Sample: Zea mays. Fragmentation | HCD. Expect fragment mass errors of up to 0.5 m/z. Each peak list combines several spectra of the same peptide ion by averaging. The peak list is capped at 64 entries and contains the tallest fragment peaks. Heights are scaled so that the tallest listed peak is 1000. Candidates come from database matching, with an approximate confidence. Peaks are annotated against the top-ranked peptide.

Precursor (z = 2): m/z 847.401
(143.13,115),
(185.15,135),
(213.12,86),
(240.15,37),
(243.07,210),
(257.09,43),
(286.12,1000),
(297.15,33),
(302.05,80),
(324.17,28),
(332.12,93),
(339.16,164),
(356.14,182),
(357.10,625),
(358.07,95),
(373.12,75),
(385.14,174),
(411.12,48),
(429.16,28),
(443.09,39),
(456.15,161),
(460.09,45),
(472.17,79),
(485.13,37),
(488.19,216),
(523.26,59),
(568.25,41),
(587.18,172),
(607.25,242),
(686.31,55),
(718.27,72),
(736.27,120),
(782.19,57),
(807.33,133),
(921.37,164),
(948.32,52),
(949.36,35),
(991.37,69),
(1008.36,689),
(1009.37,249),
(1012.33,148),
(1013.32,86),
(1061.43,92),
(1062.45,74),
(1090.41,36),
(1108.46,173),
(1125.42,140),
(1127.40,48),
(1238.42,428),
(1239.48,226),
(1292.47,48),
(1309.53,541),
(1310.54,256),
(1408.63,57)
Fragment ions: 607.25 [y5+], 736.27 [y6+ +E], 807.33 [y7+ +A], 921.37 [y8+ +N], 1008.36 [y9+ +S], 1238.42 [y11+ +MV], 1309.53 [y12+ +A], 1408.63 [y13+ +V], 286.12 [b3+ +VDA], 385.14 [b4+ +V], 456.15 [b5+ +A], 587.18 [b6+ +M], 686.31 [b7+ +V], 488.19 [y4-H2O+], 718.27 [y6-H2O+], 991.37 [y9-NH3+], 1090.41 [y10-NH3+], 1292.47 [y12-NH3+], 357.10 [a4+], 1009.37 [y9+ M+1], 1239.48 [y11+ M+1], 1310.54 [y12+ M+1]
Sequence: VDAVAMVSNAETETEK
Certainty: 99%
Modified residues: none
Molecular formula: C69H116N18O29S
Theoretical neutral mass: 1692.7876 Da
Bonds covered: 9 of 15
Protein: NADP-dependent malic enzyme, chloroplastic (MOD1, P16243)
Residues: 58-73
Taxon: Zea mays
Residues whose order the peaks leave open: V1-A3, T12-K16